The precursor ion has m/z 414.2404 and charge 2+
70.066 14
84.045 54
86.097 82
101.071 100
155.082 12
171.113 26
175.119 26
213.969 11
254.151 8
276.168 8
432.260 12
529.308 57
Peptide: LGQPGVTR 99%
Mods: none
Molecular formula: C35H62N12O11
Calculated monoisotopic mass: 826.4661 Da
Precursor error: +0.2 ppm
Intensity explained: 97%
Bonds covered: 5 of 7
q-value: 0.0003
Order not shown by the fragments: L1-G2, G5-V6
Peaks accounted for:
101.071: imm. Q
86.097: imm. L/I
529.308: y5
84.045: imm. Q-NH3
171.113: b2
175.119: y1
70.066: imm. P
155.082: internal PG
432.260: y4
276.168: y2
254.151: internal PGV

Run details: Sample from Microbacterium sp. LEw-1055. Experimental condition: strain: Viu22. Cleaved with trypsin. Measured on Q Exactive HF.